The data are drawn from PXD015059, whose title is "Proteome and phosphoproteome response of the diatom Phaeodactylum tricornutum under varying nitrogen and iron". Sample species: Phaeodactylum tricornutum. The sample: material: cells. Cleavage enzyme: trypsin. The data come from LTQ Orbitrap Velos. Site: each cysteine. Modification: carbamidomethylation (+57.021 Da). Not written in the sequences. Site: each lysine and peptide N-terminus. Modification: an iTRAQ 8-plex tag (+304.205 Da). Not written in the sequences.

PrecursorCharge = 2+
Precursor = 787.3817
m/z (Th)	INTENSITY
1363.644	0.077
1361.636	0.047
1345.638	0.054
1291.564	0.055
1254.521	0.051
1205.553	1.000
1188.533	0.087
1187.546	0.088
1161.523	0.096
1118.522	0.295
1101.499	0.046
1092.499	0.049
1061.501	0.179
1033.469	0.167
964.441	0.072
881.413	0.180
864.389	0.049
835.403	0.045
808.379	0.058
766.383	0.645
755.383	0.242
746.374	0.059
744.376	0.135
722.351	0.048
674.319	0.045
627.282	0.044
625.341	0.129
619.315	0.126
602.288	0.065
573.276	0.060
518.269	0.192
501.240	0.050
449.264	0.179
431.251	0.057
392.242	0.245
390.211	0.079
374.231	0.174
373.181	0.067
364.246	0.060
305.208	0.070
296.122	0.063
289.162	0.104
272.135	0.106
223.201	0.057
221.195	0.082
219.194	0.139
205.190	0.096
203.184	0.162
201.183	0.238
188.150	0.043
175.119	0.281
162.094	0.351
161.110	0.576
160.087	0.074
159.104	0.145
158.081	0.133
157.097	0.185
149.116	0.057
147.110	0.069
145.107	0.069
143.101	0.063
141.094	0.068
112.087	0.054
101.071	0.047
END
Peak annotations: 175.119 y1 +R | 289.162 y2 +N | 390.211 y3 +T | 518.269 y4 +Q | 619.315 y5 +T | 766.383 y6 +F | 881.413 y7 +D | 392.242 b1 +S | 449.264 b2 +G | 808.379 b5 +PM(+15.99)D | 272.135 y2-NH3 | 373.181 y3-NH3 | 501.240 y4-NH3 | 602.288 y5-NH3 | 864.389 y7-NH3 | 1061.501 y9-CH4SO | 1118.522 y10-CH4SO | 431.251 b2-H2O | 364.246 a1 | 755.383 parent-CH4SO^2 | 101.071 Imm-Q | 112.087 Imm-R-NH3
Rank 1: SGPM(+15.99)DFTQTNR
Conf.: 0.99
PTMs: oxidation on M4
Elemental formula: C58[13C]7H104N19[15N]O23S
Mass error: -1.3 ppm
Matched intensity: 38%
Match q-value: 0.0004
Protein match: glutamate synthase (ferredoxin) (GltX, B7GAZ5)
Residues: 527-537
Order not fixed by the main ion series: P3-M4